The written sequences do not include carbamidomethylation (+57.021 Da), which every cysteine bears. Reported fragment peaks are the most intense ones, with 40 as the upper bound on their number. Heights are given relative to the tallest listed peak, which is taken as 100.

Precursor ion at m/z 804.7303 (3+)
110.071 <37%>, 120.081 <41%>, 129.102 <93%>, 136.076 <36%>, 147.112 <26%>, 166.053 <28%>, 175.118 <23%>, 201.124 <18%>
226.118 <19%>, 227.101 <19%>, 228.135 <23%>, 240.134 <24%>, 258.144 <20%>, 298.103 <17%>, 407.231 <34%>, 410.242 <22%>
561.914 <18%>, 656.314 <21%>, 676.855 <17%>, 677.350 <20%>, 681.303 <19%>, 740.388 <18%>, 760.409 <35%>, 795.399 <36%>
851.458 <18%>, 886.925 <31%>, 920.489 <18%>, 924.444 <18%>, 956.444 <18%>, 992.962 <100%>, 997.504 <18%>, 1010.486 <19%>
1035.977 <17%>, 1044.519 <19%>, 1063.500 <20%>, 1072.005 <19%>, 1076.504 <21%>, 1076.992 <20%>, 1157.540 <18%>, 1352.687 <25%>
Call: VGLGTPDSEGFPPRALHNCPYK (fairly high, 90%)
Monoisotopic mass: 2411.1692 Da
Precursor neutral mass: 2411.169 Da
Residues whose order the peaks leave open: V1-L3, G4-T5, P6-D7, S8-F11, P13-H17, N18-C19, P20-Y21
Fragment assignments:
110.071  immonium H
120.081  immonium F
129.102  a2
136.076  immonium Y
147.112  y1
228.135  internal-GLG
407.231  y3
410.242  b5-H2O
676.855  y11^2
677.350  y11^2 isotope
681.303  y5
886.925  y15^2
992.962  y17^2
1063.500  y19-NH3^2
1072.005  y19^2
1157.540  b12
1352.687  y11

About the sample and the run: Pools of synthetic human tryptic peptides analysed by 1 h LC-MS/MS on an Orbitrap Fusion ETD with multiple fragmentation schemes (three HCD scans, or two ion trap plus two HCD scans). Sample conditions: run type: standard. Fragmented using HCD. The peptides are synthetic standards.